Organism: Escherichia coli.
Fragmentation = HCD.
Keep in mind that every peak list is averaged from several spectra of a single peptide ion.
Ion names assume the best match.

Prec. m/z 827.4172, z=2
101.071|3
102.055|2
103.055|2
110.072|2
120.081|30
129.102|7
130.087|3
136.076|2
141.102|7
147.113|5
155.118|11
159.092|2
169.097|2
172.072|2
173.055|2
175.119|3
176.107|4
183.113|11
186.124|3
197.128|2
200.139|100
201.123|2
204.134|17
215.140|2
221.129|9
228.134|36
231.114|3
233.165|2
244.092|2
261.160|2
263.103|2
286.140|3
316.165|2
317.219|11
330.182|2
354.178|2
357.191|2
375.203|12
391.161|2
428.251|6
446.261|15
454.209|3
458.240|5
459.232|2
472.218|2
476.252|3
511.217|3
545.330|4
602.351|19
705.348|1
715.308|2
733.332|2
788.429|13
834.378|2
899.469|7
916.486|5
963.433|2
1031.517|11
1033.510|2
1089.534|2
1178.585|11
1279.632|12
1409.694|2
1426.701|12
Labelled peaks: 101.071: Imm-Q, 102.055: Imm-E, 120.081: Imm-F, 129.102: y1-H2O+, 130.087: y1-NH3+, 147.113: y1+, 159.092: Imm-W, 186.124: y2-H2O+, 200.139: a2+, 204.134: y2+, 228.134: b2+, 233.165: internal-IF-CO, 244.092: internal-DQ, 261.160: internal-IF, 263.103: internal-FD, 286.140: internal-GVE, 317.219: y3+, 357.191: b3-H2O+, 375.203: b3+, 391.161: internal-FDQ, 428.251: y4-H2O+, 446.261: y4+, 458.240: b4-H2O+, 472.218: internal-WGVE, 476.252: b4+, 511.217: internal-FTFD, 545.330: y5+, 602.351: y6+, 705.348: y12-NH3++, 788.429: y7+, 899.469: y8-NH3+, 916.486: y8+, 1031.517: y9+, 1178.585: y10+, 1279.632: y11+, 1426.701: y12+
Possible peptides:
1. NIFTFDQWGVELGK 99%
Elemental formula: C78H112N18O22 | Explained intensity: 81% | Cleavages seen: 12 of 13 | Source protein: Glucose-6-phosphate isomerase (pgi, P0A6T1) | Location: 501-514 | Taxon: Escherichia coli | Residues whose order the peaks leave open: N1-I2